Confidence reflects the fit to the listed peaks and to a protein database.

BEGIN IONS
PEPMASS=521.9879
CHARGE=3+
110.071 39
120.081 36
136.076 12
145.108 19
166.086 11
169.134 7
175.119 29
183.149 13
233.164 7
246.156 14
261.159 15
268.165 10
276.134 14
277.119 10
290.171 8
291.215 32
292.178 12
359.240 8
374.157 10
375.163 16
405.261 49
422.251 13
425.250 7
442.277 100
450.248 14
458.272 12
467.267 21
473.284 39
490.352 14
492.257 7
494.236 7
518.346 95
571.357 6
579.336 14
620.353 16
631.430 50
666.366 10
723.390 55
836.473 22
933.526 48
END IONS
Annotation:
175.12 y1
246.16 y2
442.28 y4
579.34 y5
290.17 y5++
666.37 y6
723.39 y7
836.47 y8
933.53 y9
467.27 y9++
292.18 b1
405.26 b2
518.35 b3
631.43 b4
425.25 y4-NH3
490.35 a3
268.17 internal PLG
492.26 internal PLGSH
110.07 imm. H
120.08 imm. F
145.11 intact tag
Leading candidate: (+144.10)-FLIIPLGSHPVAR [firm]
Chemical formula: C72[13C]3H122N19[15N]O16
Precursor error: +0.0 ppm
Share of listed intensity explained: 72%
Bond coverage: 11 of 12
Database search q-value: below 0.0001
Protein: Phosphofurin acidic cluster sorting protein 2 (Pacs2, Q3V3Q7)
Protein positions: 555-567
Species: Mus musculus
Neutral mass: 1562.942 Da

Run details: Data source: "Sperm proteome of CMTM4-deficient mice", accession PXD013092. The sample was obtained from Mus musculus. Sample conditions: material: sperm; itraq mix: Cmtm4 knockout and wild type. Digested with trypsin. MS/MS acquired on Q Exactive.